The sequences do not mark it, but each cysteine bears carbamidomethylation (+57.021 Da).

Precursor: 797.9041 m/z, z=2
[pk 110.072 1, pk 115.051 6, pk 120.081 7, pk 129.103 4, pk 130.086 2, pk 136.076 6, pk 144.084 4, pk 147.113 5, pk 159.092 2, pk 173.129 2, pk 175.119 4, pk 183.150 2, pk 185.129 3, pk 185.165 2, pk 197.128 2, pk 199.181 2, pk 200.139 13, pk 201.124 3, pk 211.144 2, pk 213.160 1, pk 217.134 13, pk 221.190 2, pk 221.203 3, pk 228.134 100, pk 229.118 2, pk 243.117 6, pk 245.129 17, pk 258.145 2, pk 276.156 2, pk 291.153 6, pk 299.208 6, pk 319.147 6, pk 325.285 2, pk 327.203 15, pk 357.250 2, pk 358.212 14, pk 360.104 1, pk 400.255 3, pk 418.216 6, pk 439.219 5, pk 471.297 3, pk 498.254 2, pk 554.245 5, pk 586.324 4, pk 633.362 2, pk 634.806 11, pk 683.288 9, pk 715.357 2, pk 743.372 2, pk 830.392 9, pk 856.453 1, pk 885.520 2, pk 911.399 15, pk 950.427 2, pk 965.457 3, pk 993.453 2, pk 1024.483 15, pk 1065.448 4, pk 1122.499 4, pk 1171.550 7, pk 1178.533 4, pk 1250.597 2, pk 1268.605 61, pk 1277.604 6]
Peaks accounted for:
228.134  b2
1268.605  y10
245.129  int(PF)
1024.483  y8
911.399  y7
327.203  b3
358.212  int(PFL)
200.139  a2
217.134  int(PF-CO)
634.806  y10²⁺
683.288  y5
1171.550  y9
120.081  immonium F
299.208  a3
136.076  immonium Y
115.051  b1
147.113  y1
554.245  y4
439.219  y3
586.324  int(PFLLD)
129.103  y1-H2O
201.124  int(LD-CO)
471.297  int(PFLL)
130.086  y1-NH3
1250.597  y10-H2O
185.165  int(LV-CO)
276.156  y2
258.145  y2-H2O
197.128  int(VP)
229.118  int(LD)
360.104  int(DED)
213.160  int(LV)
Candidates, best first:
1. (+43.01)-ALVPFLLDEDYEK	99%
Modified residues: carbamylation on the N-terminus; Chemical formula: C74H111N15O24; Precursor mass error: +0.6 ppm; From protein: Signal-transducing adaptor protein 2 (STAP2, Q9UGK3); Organism: Homo sapiens; Neutral mass: 1593.794 Da; Order taken from the database: L7-D8

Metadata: The sample comes from Homo sapiens. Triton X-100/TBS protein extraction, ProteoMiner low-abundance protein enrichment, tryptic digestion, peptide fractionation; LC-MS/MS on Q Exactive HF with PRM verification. Experimental condition: material: bladder tissue; method: LC-MS/MS, Q Exactive HF. The proteins underwent trypsin digestion. MS2 fragmentation method: HCD.